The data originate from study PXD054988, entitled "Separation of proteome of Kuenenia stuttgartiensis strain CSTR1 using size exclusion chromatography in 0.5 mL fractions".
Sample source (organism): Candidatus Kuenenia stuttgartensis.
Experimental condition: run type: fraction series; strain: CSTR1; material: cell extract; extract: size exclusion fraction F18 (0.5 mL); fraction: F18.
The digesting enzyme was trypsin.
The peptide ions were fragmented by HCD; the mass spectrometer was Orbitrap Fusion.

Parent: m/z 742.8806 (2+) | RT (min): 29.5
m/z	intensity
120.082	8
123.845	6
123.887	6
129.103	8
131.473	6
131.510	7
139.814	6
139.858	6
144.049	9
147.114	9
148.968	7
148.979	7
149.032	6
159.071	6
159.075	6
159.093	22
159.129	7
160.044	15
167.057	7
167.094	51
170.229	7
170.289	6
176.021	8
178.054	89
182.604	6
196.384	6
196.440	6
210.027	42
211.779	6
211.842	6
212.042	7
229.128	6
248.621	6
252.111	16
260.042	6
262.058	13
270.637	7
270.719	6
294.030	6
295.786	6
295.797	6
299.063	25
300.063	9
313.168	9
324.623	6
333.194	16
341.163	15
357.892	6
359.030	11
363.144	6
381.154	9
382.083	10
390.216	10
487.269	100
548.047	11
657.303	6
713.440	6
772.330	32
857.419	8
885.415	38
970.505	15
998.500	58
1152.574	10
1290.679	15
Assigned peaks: 129.103 y_1-H2O, 147.114 y_1, 159.093 W immonium, 167.094 a_1, 252.111 b_2, 333.194 y_2, 341.163 internal-PGW, 363.144 b_3-H2O, 381.154 b_3, 390.216 y_3, 487.269 y_4, 657.303 b_5, 713.440 y_6, 772.330 b_6, 857.419 a_7, 885.415 b_7, 970.505 a_8, 998.500 b_8, 1152.574 b_10, 1290.679 y_11
Peptide: H(cam)GEYLDLLPGWK
Confidence: favoured, 65%
Other contenders: (cam)-HGEYLDLLPGWK (outside chance, 25%)